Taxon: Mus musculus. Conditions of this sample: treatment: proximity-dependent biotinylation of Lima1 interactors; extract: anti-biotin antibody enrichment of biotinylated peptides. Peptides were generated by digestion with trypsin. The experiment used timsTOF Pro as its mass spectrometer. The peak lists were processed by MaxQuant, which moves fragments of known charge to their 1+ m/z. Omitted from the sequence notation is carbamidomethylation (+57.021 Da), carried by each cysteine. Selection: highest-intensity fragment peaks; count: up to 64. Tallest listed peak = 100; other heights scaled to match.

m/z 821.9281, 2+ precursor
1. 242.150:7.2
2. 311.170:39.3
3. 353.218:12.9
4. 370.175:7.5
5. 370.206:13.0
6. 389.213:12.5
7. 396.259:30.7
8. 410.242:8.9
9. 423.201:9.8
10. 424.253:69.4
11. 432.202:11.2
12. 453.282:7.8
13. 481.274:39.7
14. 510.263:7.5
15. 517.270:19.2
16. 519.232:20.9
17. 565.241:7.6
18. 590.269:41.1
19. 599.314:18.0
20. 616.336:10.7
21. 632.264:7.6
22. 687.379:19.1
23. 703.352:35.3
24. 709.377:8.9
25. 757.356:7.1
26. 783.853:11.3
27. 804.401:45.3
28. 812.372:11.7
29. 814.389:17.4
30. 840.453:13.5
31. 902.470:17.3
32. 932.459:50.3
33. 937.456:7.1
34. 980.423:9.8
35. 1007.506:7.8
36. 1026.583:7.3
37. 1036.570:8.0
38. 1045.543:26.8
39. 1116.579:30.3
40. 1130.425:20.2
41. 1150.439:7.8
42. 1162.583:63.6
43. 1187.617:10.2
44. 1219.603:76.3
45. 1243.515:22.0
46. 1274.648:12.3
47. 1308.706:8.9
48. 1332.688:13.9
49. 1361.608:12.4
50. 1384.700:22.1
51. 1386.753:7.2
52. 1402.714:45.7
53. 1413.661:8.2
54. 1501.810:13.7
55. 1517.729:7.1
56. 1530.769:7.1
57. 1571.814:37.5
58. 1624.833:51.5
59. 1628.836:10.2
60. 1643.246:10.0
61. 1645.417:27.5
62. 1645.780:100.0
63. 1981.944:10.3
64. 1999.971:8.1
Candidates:
#1 APAAIGPYSQAVQVDR, 99%
Chemical formula: C72H115N21O23
Share of listed intensity explained: 37%
Source protein: 2-iminobutanoate/2-iminopropanoate deaminase (Rida, P52760)
Taxon: Mus musculus
Peak identities:
1219.603,y11
424.253,b5
1162.583,y10
481.274,b6
311.170,b4
1571.814,y15
396.259,a5
517.270,y4
687.379,y6
599.314,y5-17
902.470,y8
1332.688,y12
353.218,PAAI internal
389.213,y3
616.336,y5
410.242,PAAIG internal
453.282,a6
242.150,AIG internal